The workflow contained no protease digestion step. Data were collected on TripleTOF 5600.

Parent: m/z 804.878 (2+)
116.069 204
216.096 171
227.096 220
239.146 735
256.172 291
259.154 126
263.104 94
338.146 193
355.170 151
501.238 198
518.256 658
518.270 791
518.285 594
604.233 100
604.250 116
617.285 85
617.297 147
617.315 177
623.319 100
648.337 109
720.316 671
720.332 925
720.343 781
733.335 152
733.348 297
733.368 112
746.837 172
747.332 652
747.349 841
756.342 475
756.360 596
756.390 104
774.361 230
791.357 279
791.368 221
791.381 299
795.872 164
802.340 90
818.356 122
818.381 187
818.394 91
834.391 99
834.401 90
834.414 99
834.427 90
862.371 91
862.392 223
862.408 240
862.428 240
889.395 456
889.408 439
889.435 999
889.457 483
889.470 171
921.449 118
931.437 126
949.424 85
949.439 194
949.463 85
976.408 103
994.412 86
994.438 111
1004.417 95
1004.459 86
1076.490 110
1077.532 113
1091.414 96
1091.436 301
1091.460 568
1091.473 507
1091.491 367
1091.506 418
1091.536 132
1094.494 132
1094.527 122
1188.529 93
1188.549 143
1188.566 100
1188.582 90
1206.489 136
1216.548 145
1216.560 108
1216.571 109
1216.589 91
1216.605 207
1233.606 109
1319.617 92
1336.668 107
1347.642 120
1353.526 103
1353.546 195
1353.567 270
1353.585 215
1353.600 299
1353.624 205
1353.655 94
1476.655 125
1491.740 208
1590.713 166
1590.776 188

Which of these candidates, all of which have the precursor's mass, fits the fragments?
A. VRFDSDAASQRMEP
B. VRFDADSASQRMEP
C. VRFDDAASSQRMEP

(A)

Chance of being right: 99%
Assignments:
116.069	y1
227.096	y2-H2O
239.146	b2-NH3
256.172	b2
501.238	b4-NH3
518.270	b4
617.297	b11++
720.332	b6
746.837	y13-NH3++
747.349	y6
774.361	b7-NH3
791.368	b7
795.872	precursor-H2O++
818.381	y7
834.414	a8
862.408	b8
889.408	y8
921.449	a9
931.437	b9-H2O
949.439	b9
1004.459	y9
1077.532	b10
1091.473	y10
1188.529	y11-H2O
1206.489	y11
1216.571	b11-NH3
1233.606	b11
1347.642	b12-NH3
1353.567	y12
1476.655	b13-NH3